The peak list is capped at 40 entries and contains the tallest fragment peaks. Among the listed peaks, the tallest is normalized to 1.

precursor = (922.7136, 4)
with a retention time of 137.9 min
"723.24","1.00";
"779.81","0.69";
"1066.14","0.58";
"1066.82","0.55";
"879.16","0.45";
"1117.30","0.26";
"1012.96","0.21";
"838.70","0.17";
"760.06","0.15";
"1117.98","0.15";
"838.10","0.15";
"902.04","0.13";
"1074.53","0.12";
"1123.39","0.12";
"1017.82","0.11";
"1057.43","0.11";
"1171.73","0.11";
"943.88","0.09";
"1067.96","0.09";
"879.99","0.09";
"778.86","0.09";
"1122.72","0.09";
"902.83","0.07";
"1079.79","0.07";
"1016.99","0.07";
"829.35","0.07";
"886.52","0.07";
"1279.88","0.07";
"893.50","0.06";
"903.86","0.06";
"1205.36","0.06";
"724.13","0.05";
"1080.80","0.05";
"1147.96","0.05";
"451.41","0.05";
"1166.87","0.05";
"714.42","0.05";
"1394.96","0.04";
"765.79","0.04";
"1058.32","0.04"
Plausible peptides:
  [+304.2071]-NDLMDGDTLDFNFDNVLPNQSFPHSVK[+304.2071] (90%)
Modified residues: a TMTpro tag on the N-terminus and a TMTpro tag on K27
Formula: C151[13C]14H249N37[15N]4O52S
Matched intensity: 46%
Assigned peaks:
451.41	y1
723.24	y10^2
779.81	y11^2
943.88	y14^2
1074.53	y16^2
1147.96	y17^2
1205.36	y18^2
893.50	b5
902.04	b13^2
1066.14	b16^2
1122.72	b17^2
1057.43	b16-H2O^2 or b16-NH3^2

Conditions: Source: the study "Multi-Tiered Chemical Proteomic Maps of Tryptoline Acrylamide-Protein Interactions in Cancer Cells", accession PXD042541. Taxonomy: Homo sapiens. Digestion of the proteins employed trypsin. The method of fragmentation was CID. Expect fragment mass errors of up to 0.5 m/z.